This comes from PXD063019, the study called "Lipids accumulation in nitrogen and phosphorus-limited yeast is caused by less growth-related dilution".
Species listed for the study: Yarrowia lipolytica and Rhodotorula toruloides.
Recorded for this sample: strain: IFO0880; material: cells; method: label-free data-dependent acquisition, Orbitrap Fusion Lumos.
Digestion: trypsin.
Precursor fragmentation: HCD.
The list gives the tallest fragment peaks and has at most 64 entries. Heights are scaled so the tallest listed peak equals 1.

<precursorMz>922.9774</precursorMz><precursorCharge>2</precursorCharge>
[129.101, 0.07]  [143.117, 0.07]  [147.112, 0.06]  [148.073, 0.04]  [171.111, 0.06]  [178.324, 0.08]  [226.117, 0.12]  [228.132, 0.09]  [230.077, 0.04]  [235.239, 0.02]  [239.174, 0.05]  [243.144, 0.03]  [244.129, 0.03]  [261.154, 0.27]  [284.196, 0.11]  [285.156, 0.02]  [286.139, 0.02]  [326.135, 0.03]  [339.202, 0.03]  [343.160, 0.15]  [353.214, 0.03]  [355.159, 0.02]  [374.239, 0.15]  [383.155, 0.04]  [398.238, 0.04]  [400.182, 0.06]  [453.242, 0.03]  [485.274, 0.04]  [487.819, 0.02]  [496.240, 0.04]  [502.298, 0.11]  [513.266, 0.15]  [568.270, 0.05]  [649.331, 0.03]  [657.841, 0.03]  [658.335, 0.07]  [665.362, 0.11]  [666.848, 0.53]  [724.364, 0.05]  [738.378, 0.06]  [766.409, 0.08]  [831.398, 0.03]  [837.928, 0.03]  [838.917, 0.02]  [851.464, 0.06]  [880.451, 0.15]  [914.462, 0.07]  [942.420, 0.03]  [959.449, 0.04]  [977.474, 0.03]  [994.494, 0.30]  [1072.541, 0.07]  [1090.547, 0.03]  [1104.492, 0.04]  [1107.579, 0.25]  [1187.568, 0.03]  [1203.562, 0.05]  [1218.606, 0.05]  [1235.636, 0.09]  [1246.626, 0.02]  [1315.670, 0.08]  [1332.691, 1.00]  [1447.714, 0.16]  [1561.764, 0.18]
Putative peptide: GLINDPQLNNTYQINK, confident, 99%
Mods: none; Formula: C80H129N23O27; Error: -1.4 ppm; Explained intensity: 86%; Cleavages seen: 14 of 15; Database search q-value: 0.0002; Measured neutral mass: 1843.940 Da; Order taken from the database: G1-L2
Matched peaks: 129.101 (y_1-H2O), 143.117 (a_2), 147.112 (y_1), 171.111 (b_2), 226.117 (int PQ), 228.132 (int IN), 230.077 (int ND), 243.144 (y_2-H2O), 244.129 (y_2-NH3), 261.154 (y_2), 284.196 (b_3), 339.202 (int PQL), 343.160 (int IND), 374.239 (y_3), 398.238 (b_4), 453.242 (int PQLN), 485.274 (y_4-NH3), 496.240 (b_5-NH3), 502.298 (y_4), 513.266 (b_5), 657.841 (y_11-H2O 2+), 658.335 (y_11-NH3 2+), 665.362 (y_5), 666.848 (y_11 2+), 724.364 (y_12 2+), 738.378 (b_7), 766.409 (y_6), 837.928 (y_14 2+), 851.464 (b_8), 880.451 (y_7), 914.462 (prec-NH3 2+), 977.474 (y_8-NH3), 994.494 (y_8), 1090.547 (y_9-NH3), 1107.579 (y_9), 1218.606 (y_10-NH3), 1235.636 (y_10), 1315.670 (y_11-NH3), 1332.691 (y_11), 1447.714 (y_12), 1561.764 (y_13)